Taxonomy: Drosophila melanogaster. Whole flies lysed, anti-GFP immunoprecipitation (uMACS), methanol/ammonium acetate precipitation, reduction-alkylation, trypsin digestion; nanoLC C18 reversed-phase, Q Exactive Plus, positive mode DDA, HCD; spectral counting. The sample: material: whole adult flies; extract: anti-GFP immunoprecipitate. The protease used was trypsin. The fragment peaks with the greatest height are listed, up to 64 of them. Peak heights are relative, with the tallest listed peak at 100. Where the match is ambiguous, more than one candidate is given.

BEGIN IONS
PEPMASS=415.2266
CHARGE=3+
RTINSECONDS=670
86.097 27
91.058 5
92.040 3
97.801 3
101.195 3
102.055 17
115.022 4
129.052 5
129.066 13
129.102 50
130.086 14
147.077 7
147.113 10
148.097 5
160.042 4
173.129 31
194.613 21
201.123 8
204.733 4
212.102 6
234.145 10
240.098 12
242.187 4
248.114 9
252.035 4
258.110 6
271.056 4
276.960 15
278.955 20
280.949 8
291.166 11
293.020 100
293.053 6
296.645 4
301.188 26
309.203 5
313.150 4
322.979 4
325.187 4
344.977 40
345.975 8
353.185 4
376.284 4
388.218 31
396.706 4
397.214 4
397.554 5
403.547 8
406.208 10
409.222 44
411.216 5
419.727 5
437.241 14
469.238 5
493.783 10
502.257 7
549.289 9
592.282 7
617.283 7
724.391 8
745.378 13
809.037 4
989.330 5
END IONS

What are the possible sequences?
#1 EQIKKDNPGSK, 0.99

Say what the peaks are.
86.097 = imm L/I, 102.055 = a1+, 129.102 = y1-H2O+, 130.086 = y1-NH3+, 147.113 = y1+, 194.613 = y4++, 234.145 = y2+, 240.098 = b2-H2O+, 258.110 = b2+, 291.166 = y3+, 353.185 = b3-H2O+, 388.218 = y4+, 409.222 = parent-H2O+++, 419.727 = b7-H2O++, 437.241 = y8++, 493.783 = y9++, 502.257 = y5+, 549.289 = b10++, 617.283 = y6+, 724.391 = b6-H2O+, 745.378 = y7+

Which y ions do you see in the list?
y1, y2, y3, y4, y5, y6, y7, y8 and y9.